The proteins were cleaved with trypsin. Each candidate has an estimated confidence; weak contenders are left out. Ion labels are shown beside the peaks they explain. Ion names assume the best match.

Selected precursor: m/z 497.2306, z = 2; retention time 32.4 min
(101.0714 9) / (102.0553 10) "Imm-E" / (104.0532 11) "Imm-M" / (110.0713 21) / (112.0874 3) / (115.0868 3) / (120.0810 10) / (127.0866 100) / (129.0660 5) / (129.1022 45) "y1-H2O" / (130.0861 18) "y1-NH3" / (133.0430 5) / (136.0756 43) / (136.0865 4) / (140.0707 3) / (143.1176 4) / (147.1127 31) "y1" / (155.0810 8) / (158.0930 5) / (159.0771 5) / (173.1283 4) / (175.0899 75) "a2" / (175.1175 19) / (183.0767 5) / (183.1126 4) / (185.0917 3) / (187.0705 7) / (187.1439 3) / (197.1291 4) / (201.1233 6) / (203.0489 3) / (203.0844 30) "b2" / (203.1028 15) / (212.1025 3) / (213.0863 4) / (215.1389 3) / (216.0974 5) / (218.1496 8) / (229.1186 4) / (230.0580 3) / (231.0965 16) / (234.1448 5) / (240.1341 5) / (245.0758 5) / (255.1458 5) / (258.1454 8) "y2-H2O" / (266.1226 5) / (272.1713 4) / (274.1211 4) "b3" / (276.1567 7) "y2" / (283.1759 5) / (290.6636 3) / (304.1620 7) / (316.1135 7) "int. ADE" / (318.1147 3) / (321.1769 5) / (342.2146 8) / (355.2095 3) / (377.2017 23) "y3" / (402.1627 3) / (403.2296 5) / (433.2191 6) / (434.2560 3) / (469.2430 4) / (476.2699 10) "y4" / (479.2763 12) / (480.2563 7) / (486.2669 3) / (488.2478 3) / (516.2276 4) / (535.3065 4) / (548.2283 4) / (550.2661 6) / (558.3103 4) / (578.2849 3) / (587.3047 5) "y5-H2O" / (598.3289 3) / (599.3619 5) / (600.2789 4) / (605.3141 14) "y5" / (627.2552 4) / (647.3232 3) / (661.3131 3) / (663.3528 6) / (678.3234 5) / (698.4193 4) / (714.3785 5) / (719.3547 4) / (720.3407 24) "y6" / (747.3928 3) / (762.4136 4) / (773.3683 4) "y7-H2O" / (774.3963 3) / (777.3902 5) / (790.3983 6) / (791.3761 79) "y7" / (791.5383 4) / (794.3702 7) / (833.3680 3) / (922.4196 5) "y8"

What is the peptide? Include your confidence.
AMADEVTEK (prob. 99%)